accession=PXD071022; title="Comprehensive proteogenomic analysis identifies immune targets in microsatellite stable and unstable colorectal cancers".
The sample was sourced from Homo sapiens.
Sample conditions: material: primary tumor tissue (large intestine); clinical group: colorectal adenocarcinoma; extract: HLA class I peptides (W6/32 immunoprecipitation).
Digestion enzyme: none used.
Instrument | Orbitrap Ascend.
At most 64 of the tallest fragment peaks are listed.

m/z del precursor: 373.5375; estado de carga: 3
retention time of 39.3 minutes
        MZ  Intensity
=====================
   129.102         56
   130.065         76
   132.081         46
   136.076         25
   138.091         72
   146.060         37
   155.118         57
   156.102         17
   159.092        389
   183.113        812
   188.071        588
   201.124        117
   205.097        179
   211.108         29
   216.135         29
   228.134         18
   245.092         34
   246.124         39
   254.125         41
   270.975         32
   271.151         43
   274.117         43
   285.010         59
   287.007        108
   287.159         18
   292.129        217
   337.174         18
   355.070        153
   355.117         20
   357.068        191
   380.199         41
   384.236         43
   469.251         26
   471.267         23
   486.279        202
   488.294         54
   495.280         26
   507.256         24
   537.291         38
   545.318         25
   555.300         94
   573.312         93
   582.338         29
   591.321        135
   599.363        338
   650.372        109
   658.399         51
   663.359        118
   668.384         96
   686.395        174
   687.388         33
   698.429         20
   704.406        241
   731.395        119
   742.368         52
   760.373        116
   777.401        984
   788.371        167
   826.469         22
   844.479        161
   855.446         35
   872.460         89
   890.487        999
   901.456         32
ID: EVLNRSKSW
Confidence: 99%
Close rivals: -
PTMs: none; Theoretical neutral mass: 1117.5880 Da; Mass error: +2.4 ppm; Cleavages seen: 7 of 8; Source protein: E3 ubiquitin-protein ligase TRIM68 (TRIM68, Q6AZZ1); Protein's organism: Homo sapiens; Observed mass: 1117.591 Da; Residues the ladder does not order: S6-K7
Labelled peaks: 205.10 y1 +W; 292.13 y2 +S; 507.26 y4 +SK; 663.36 y5 +R; 777.40 y6 +N; 890.49 y7 +L; 495.28 y8 2+ +V; 274.12 y2-H2O; 760.37 y6-NH3; 380.20 y6-H2O 2+; 486.28 y8-H2O 2+; 211.11 b2-H2O; 201.12 a2; 216.14 SK internal; 228.13 LN internal; 271.15 NR internal; 384.24 LNR internal; 471.27 LNRS internal; 159.09 imm(W)